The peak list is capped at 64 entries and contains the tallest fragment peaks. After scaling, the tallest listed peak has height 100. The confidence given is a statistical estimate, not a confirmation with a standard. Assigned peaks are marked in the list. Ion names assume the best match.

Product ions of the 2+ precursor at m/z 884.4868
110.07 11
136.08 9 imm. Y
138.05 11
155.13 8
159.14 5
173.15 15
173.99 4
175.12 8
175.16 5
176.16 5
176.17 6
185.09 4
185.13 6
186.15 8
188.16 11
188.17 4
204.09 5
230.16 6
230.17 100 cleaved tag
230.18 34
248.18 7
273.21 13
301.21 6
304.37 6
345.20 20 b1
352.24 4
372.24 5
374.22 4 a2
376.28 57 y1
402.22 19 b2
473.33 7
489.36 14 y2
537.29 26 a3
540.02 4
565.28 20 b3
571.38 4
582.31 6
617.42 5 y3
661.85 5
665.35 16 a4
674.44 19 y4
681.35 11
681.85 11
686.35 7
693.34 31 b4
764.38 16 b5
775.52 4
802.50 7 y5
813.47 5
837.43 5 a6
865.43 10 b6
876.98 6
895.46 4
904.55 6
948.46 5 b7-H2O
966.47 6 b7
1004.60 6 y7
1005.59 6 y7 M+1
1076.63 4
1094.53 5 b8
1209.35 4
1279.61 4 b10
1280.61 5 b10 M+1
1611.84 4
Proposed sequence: (tmt)-DGYQATTQGQLK(tmt) [99%]
PTMs: a TMT 6/10/11-plex tag on the N-terminus and a TMT 6/10/11-plex tag on K12 | Elemental formula: C71[13C]8H128N18[15N]2O25 | Monoisotopic mass: 1766.9569 Da | Error: +1.2 ppm | Explained intensity: 59% | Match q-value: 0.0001

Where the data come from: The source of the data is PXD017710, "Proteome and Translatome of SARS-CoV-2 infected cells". The sample derives from Homo sapiens. Sample conditions: run type: fraction series; material: cells; fraction: 3. Peptides were generated by digestion with trypsin. The measurements used Q Exactive HF as the mass spectrometer and HCD for fragmentation.